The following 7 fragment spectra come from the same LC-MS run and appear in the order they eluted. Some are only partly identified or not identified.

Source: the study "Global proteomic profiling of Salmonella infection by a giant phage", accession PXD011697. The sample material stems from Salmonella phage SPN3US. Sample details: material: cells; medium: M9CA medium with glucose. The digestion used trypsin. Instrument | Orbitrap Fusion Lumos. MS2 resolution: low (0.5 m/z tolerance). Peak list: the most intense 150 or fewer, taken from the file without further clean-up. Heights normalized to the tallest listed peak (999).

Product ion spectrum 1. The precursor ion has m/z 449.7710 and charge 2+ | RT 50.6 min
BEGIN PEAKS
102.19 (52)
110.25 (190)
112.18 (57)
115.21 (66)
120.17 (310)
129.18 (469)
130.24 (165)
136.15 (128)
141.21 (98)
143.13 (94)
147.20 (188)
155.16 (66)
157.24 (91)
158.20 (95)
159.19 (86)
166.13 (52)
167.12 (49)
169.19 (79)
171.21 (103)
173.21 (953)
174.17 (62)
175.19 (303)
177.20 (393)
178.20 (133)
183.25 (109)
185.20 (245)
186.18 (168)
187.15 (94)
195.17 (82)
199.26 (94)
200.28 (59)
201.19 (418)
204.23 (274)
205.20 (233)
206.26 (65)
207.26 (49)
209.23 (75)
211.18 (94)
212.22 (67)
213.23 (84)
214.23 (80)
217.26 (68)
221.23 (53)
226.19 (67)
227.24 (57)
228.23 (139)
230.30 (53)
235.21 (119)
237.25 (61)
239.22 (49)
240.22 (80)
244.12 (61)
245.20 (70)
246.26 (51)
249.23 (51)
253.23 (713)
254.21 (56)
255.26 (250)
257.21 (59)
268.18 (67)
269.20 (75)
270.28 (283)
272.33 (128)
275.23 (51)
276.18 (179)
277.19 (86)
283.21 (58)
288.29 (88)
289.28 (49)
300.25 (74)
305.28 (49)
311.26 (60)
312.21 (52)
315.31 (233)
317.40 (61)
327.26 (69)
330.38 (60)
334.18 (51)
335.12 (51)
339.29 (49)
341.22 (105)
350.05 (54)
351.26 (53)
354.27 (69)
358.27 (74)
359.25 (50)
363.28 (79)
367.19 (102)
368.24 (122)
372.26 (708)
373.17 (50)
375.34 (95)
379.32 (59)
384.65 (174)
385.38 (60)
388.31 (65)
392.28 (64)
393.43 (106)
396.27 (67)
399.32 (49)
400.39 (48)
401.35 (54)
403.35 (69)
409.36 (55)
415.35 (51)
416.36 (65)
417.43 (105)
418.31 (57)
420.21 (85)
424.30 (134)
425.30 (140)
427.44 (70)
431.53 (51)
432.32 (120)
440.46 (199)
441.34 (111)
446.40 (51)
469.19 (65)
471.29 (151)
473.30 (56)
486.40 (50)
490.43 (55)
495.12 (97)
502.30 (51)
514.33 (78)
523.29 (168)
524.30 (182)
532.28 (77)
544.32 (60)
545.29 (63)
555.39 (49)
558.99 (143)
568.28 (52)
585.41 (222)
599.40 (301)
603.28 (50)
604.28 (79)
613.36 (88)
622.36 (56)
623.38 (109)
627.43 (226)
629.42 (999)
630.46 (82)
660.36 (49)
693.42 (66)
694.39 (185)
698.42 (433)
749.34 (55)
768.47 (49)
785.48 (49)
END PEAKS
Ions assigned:
* 147.20 = y1 +K
* 204.23 = y2 +G
* 275.23 = y3 +A
* 372.26 = y4 +P
* 471.29 = y5 +V
* 585.41 = y6 +N
* 698.42 = y7 +L
* 201.19 = b2 +SL
* 129.18 = y1-H2O
* 257.21 = y3-H2O
* 183.25 = b2-H2O
* 173.21 = a2
* 373.17 = y4 iso1
Likeliest peptide: SLLNVPAGK
How sure: 0.90
Close rivals: n/a
PTMs: none
Monoisotopic mass: 897.5284 Da

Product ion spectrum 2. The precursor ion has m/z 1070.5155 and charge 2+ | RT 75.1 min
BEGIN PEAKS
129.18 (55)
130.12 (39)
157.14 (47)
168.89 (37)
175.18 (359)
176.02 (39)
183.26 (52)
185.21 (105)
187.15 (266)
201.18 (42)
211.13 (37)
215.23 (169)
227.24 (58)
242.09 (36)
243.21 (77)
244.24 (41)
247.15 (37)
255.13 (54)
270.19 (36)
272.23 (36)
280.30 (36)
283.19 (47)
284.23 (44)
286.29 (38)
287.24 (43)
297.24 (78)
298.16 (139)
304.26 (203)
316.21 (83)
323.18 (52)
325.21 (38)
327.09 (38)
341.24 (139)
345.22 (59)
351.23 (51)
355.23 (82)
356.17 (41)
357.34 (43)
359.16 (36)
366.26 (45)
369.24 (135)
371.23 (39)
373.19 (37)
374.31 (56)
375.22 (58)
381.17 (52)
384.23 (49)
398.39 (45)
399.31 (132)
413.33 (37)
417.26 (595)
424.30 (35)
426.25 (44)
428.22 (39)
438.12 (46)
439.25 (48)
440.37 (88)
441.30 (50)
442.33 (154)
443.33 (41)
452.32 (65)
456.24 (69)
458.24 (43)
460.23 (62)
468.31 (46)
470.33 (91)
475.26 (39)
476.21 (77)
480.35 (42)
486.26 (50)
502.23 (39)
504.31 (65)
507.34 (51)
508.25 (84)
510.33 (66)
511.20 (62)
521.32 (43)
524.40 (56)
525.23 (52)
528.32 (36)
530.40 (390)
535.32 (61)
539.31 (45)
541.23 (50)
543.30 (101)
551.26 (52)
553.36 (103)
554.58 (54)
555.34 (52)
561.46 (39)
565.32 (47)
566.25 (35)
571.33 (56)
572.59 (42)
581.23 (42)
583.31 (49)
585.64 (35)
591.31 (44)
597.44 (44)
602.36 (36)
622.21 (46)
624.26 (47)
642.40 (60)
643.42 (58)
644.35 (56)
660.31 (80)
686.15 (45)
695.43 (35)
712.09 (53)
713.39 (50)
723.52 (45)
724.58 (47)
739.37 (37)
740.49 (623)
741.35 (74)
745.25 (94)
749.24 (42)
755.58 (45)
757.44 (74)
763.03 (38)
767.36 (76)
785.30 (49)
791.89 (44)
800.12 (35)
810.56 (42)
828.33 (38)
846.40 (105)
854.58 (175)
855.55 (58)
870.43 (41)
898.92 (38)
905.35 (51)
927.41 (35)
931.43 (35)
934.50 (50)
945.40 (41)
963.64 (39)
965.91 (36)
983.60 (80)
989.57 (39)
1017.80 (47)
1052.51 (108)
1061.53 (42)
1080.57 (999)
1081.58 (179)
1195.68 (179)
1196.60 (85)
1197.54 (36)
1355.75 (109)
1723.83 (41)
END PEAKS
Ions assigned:
* 175.18 = y1 +R
* 304.26 = y2 +E
* 417.26 = y3 +L
* 530.40 = y4 +I
* 740.49 = y6 +PI
* 854.58 = y7 +N
* 983.60 = y8 +E
* 1080.57 = y9 +P
* 1195.68 = y10 +D
* 1355.75 = y11 +C(+57.02)
* 215.23 = b2 +DV
* 316.21 = b3 +T
* 456.24 = b5 +T(-18.01)G
* 571.33 = b6 +D
* 945.40 = b9 +TLC(+57.02)
* 1723.83 = b16
* 157.14 = y1-H2O
* 287.24 = y2-NH3
* 723.52 = y6-NH3
* 298.16 = b3-H2O
* 381.17 = b4-H2O
* 553.36 = b6-H2O
* 767.36 = b8-H2O
* 927.41 = b9-H2O
* 187.15 = a2
* 371.23 = a4
* 428.22 = a5
* 543.30 = a6
* 757.44 = a8
* 399.31 = b4 or y3-H2O
* 741.35 = y6 iso1
* 855.55 = y7 iso1
* 1081.58 = y9 iso1
* 1196.60 = y10 iso1
Likeliest peptide: DVTT(-18.01)GDTLC(+57.02)DPENPIILER
How sure: 0.75
Close rivals: DVT(-18.01)TGDTLC(+57.02)DPENPIILER - 0.10
Localization is not certain.

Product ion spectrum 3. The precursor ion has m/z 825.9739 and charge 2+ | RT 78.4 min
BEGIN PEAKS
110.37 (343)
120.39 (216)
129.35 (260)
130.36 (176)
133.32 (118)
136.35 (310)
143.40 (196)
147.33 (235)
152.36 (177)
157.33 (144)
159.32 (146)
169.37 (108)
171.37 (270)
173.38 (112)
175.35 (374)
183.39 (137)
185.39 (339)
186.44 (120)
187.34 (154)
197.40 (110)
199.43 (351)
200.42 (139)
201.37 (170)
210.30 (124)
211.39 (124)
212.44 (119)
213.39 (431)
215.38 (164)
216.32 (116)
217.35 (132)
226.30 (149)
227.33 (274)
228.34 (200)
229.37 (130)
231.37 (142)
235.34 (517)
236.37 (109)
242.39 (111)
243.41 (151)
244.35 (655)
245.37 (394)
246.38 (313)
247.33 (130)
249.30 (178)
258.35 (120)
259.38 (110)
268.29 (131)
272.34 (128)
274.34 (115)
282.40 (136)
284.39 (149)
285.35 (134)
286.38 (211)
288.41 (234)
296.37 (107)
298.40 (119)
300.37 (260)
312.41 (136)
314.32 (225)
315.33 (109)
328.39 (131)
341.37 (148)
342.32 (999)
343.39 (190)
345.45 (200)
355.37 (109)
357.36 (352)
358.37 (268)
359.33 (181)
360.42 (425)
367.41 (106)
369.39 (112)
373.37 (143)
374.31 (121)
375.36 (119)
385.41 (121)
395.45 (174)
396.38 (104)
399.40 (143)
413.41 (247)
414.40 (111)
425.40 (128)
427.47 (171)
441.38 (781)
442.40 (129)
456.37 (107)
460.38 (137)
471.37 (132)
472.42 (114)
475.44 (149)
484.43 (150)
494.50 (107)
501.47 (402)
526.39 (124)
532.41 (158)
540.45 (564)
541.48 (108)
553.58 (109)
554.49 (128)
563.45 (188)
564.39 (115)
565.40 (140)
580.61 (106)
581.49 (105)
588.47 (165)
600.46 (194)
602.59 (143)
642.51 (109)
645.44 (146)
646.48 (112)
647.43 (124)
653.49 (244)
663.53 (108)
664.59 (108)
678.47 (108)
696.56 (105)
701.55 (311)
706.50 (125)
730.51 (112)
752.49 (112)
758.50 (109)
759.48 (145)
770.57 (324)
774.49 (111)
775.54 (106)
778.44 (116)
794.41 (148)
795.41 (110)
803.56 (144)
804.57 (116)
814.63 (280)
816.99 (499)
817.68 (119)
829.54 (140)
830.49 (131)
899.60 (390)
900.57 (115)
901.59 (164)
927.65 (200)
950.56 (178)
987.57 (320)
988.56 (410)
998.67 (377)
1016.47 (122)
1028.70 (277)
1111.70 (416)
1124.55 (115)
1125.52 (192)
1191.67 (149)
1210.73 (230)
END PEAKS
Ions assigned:
* 147.33 = y1 +K
* 501.47 = y4 +PTR
* 600.46 = y5 +V
* 770.57 = y7 +GL
* 899.60 = y8 +E
* 998.67 = y9 +V
* 1111.70 = y10 +L
* 213.39 = b2 +(+26.02)-DA
* 342.32 = b3 +E
* 441.38 = b4 +V
* 540.45 = b5 +V
* 653.49 = b6 +L
* 752.49 = b7 +V
* 185.39 = a2
* 314.32 = a3
* 413.41 = a4
* 816.99 = precursor-H2O++
* 442.40 = b4 iso1
* 541.48 = b5 iso1
* 900.57 = y8 iso1
Likeliest peptide: (+26.02)-DAEVVLVEGLVPTRK
How sure: 0.90
Close rivals: n/a
PTMs: an acetaldehyde adduct on the N-terminus
Monoisotopic mass: 1649.9352 Da

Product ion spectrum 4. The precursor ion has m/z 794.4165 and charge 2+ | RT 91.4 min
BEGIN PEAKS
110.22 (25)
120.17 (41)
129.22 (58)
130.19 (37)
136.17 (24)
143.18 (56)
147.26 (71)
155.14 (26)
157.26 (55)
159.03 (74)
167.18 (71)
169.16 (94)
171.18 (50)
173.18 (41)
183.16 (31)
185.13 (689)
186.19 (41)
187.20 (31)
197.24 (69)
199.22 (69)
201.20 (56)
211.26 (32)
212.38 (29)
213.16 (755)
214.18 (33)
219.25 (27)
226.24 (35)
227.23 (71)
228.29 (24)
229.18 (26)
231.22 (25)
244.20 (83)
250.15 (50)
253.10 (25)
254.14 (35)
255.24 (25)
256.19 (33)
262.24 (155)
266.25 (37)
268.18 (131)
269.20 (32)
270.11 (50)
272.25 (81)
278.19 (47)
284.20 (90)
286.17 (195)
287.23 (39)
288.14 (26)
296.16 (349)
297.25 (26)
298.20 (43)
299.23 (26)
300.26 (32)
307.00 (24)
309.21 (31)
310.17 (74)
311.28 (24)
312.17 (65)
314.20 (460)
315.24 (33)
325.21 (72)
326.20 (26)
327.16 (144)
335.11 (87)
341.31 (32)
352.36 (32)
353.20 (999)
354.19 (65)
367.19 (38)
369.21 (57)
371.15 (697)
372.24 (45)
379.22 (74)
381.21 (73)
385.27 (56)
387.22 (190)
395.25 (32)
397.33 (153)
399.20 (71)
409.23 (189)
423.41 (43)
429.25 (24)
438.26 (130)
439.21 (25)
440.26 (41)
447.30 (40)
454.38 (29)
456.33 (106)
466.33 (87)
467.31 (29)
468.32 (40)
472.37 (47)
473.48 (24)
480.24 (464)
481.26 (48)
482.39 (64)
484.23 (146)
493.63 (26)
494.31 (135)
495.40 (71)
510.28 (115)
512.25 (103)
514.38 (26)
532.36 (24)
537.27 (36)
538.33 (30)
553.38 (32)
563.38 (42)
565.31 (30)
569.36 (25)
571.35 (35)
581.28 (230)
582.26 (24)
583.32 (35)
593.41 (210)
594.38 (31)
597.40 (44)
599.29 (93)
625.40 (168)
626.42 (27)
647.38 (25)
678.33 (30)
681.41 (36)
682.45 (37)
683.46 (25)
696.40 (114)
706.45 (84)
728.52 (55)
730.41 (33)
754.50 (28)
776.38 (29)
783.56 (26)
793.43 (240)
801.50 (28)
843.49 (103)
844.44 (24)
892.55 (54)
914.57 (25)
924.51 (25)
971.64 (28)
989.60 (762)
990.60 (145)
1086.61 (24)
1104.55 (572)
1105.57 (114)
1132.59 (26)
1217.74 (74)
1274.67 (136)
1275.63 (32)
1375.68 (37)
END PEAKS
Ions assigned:
* 147.26 = y1 +K
* 262.24 = y2 +D
* 409.23 = y3 +F
* 480.24 = y4 +A
* 593.41 = y5 +I
* 706.45 = y6 +L
* 397.33 = y7++ +S
* 892.55 = y8 +V
* 989.60 = y9 +P
* 1104.55 = y10 +D
* 1217.74 = y11 +I
* 1274.67 = y12 +G
* 1375.68 = y13 +T
* 213.16 = b2 +(+26.02)-DA
* 314.20 = b3 +T
* 371.15 = b4 +G
* 484.23 = b5 +I
* 599.29 = b6 +D
* 696.40 = b7 +P
* 244.20 = y2-H2O
* 776.38 = y7-NH3
* 971.64 = y9-H2O
* 1086.61 = y10-H2O
* 296.16 = b3-H2O
* 353.20 = b4-H2O
* 466.33 = b5-H2O
* 581.28 = b6-H2O
* 678.33 = b7-H2O
* 185.13 = a2
* 286.17 = a3
* 456.33 = a5
* 571.35 = a6
* 120.17 = imm F
* 354.19 = b4-H2O iso1
* 372.24 = b4 iso1
* 467.31 = b5-H2O iso1
* 481.26 = y4 iso1
* 582.26 = b6-H2O iso1
* 594.38 = y5 iso1
* 990.60 = y9 iso1
* 1105.57 = y10 iso1
* 1275.63 = y12 iso1
Likeliest peptide: (+26.02)-DATGIDPVSLIAFDK
How sure: 0.85
Close rivals: n/a
PTMs: an acetaldehyde adduct on the N-terminus
Monoisotopic mass: 1586.8192 Da

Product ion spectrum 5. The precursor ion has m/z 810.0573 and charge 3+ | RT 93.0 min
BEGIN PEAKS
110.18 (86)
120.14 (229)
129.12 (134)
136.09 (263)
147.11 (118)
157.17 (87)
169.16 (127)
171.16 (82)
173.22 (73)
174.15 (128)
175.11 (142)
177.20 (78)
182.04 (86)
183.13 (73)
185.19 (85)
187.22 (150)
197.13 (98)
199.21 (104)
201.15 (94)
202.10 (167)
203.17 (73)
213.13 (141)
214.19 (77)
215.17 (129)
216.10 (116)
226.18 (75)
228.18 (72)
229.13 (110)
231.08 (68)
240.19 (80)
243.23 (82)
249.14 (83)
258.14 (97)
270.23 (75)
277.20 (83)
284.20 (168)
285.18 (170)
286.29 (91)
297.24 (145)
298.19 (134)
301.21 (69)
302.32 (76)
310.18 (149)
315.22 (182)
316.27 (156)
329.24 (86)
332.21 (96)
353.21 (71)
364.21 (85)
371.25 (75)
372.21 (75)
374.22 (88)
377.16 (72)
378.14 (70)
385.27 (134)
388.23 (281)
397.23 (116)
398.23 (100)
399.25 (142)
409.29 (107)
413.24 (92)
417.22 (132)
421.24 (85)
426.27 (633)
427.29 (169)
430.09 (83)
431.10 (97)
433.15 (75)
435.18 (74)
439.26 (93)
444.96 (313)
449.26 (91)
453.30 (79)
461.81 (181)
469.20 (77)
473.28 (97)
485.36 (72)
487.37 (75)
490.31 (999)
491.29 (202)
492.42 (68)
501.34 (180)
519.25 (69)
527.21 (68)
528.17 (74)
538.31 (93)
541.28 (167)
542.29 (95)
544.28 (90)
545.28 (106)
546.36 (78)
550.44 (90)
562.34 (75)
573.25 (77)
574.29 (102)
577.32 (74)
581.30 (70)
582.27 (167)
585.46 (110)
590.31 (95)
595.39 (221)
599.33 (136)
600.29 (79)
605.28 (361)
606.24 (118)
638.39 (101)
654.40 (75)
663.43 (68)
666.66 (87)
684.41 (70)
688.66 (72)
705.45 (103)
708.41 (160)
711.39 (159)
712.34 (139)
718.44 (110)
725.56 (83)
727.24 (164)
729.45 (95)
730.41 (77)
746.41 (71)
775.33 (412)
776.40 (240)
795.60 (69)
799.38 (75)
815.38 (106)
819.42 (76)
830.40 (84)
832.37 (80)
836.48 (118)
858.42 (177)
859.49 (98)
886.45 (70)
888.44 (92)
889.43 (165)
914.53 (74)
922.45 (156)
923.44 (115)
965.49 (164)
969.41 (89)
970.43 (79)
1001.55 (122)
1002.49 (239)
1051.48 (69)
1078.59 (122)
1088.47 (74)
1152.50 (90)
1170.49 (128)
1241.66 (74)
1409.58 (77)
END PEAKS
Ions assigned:
* 147.11 = y1 +K
* 590.31 = y5
* 705.45 = y6 +D
* 353.21 = y6++
* 228.18 = b2 +IN
* 684.41 = b6
* 969.41 = b9 +IDG
* 129.12 = y1-H2O
* 374.22 = y3-NH3
* 439.26 = b4-H2O
* 315.22 = a3
* 585.46 = b11++ or b5
* 120.14 = imm F
* 136.09 = imm Y
Likeliest peptide: INDNQVIDGAESRYFDKAPM(+15.99)K isolated at M+1
How sure: 0.25
Close rivals: GLPVTEVSDYTGFPEMMDGRVK - 0.05
Another sequence also explains some of the peaks.

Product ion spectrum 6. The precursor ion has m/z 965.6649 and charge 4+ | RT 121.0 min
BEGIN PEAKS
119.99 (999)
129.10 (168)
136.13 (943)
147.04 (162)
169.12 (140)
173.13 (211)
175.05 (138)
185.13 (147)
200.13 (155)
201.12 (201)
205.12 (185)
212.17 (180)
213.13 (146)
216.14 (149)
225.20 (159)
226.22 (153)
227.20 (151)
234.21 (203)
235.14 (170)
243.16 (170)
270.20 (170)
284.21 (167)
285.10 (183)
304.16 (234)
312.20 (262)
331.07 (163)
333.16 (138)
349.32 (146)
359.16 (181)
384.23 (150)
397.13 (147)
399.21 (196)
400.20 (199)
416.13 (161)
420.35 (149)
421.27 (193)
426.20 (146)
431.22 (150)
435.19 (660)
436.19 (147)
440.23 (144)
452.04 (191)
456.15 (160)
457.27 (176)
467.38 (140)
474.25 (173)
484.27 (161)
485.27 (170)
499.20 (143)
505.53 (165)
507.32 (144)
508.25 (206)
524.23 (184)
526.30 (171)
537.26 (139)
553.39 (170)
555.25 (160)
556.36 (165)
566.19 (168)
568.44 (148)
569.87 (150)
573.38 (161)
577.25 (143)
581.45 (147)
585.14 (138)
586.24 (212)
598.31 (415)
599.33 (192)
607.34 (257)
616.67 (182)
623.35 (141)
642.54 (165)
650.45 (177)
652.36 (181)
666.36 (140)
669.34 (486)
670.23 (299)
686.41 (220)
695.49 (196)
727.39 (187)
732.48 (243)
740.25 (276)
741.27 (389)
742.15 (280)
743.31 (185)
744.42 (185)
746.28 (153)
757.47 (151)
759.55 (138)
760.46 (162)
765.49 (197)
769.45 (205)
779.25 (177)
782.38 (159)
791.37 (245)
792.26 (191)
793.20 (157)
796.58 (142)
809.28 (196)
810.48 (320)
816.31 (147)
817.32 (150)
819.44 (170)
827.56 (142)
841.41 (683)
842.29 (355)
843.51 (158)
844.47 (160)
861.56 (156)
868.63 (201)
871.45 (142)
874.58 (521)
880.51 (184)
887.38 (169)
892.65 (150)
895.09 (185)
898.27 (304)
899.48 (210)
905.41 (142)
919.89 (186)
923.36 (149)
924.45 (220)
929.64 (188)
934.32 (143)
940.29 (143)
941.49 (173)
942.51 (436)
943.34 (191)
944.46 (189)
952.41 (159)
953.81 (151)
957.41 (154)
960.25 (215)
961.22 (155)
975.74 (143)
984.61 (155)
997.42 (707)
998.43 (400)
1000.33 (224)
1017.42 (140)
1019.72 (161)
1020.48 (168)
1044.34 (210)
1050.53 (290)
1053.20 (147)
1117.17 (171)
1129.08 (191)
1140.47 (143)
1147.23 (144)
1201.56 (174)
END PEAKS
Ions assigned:
* 147.04 = y1 +K
* 234.21 = y2 +S
* 435.19 = y4 +SN
* 598.31 = y5 +Y
* 669.34 = y6 +A
* 841.41 = y8 +TA
* 997.42 = y10 +GV
* 1201.56 = y12 +GF
* 243.16 = b2 +NQ
* 349.32 = b6++
* 810.48 = b7 +I
* 924.45 = b8 +N
* 1017.42 = b19++
* 129.10 = y1-H2O
* 216.14 = y2-H2O
* 456.15 = b4-NH3
* 119.99 = imm F
* 136.13 = imm Y
* 436.19 = y4 iso1
* 599.33 = y5 iso1
* 842.29 = y8 iso1
* 998.43 = y10 iso1
Likeliest peptide: NQDN(+0.98)HSINSQNGDGVGYTMAYEFDGFGVTAAYSNSK
How sure: 0.30
Close rivals: NQDNHSINSQN(+0.98)GDGVGYTMAYEFDGFGVTAAYSNSK - 0.20; N(+0.98)QDNHSINSQNGDGVGYTMAYEFDGFGVTAAYSNSK - 0.15; NQDNHSIN(+0.98)SQNGDGVGYTMAYEFDGFGVTAAYSNSK - 0.10
Localization is not certain.

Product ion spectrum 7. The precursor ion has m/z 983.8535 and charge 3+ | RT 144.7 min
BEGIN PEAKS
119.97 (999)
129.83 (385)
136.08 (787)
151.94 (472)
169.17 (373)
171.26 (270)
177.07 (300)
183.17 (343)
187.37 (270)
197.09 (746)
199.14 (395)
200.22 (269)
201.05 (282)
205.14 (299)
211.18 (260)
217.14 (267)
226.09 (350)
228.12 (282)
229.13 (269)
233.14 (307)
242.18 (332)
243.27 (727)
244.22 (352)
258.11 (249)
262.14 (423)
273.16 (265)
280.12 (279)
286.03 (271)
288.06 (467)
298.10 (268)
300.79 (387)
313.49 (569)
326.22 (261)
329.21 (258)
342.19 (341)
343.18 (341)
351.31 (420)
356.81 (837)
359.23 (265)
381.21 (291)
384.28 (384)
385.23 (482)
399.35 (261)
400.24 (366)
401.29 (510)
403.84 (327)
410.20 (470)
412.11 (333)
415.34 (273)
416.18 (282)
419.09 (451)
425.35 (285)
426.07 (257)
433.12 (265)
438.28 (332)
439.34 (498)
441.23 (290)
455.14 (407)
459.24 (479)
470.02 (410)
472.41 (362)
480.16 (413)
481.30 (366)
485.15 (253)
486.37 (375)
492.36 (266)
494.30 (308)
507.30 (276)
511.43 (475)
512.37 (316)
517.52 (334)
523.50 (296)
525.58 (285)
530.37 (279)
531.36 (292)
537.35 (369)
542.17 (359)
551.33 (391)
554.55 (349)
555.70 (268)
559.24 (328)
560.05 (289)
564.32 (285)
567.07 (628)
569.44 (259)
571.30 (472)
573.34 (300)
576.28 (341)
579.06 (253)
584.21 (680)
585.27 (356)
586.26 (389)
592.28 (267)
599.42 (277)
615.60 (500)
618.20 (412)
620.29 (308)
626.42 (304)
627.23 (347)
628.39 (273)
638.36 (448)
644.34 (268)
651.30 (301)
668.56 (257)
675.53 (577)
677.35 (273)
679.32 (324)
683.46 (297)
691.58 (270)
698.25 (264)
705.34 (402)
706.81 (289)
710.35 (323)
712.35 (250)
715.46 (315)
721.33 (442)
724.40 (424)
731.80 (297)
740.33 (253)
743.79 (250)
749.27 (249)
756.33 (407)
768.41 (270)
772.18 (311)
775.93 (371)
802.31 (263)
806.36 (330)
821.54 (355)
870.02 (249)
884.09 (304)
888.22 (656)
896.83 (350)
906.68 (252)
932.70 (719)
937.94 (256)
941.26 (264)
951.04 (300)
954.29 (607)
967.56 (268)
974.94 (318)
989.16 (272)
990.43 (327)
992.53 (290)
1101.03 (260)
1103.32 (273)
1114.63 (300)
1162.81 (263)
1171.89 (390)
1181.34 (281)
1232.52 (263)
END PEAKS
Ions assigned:
* 486.37 = y4
* 990.43 = y17++
* 171.26 = b2 +GL
* 242.18 = b3 +A
* 343.18 = b4 +T
* 571.30 = b6 +VE
* 1232.52 = b23++
* 136.08 = imm Y
Likeliest peptide: GLATVEMPVATGRYPTTRYGLVELEPK isolated at M+1
How sure: 0.25
Close rivals: GLATVEMAVPTGRYPTTRYGLVELEPK isolated at M+1 - 0.10
Another sequence also explains some of the peaks.